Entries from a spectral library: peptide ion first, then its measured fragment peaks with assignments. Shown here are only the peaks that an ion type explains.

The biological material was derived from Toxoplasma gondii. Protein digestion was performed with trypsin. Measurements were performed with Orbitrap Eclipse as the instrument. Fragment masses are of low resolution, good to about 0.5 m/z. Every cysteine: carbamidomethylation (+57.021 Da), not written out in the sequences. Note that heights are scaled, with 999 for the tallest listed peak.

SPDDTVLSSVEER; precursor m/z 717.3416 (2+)
157.10 174 a2 or y1-H2O
175.10 120 y1
185.09 135 b2
300.19 136 b3
304.18 133 y2
415.13 159 b4
433.15 90 y3
498.27 138 b5-H2O
516.21 131 b5
587.33 89 a6
597.29 166 b6-H2O
615.36 141 b6
619.35 176 y5
620.25 84 y5 M+1
665.00 58 y12-H2O^2
706.41 763 y6
707.35 276 y6 M+1
728.38 99 b7
801.42 70 y7-H2O
819.49 999 y7
820.52 369 y7 M+1
918.63 467 y8
919.58 190 y8 M+1
1019.64 314 y9
1020.73 144 y9 M+1
1134.69 184 y10
1135.70 97 y10 M+1
1249.74 281 y11
1250.71 102 y11 M+1
Confidence in the match: 0.99

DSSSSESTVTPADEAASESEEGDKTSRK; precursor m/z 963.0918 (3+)
186.08 80 b2-NH3
272.17 99 b3-H2O
373.16 90 y3-NH3
390.11 95 y3
491.29 118 y4
593.32 100 b6
619.34 140 y5
791.61 178 y7
812.67 187 y15^2
920.49 124 y8
954.29 999 y18^2
1004.83 439 y19^2
1136.64 77 y10
1148.43 144 y22^2
1352.69 92 y12
1353.85 63 y12 M+1
1423.77 96 y13
1494.65 72 y14
1623.90 73 y15
1906.97 66 y18
Confidence in the match: 0.99

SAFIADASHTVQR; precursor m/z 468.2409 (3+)
120.12 999 Imm-F
131.07 686 a2
141.11 286 b2-H2O
157.06 293 y1-H2O
159.07 464 b2
175.06 782 y1
303.21 403 y2
306.25 412 b3
402.30 322 y3
492.91 625 y9^2
503.25 326 y4
984.60 262 y9
Confidence in the match: 0.99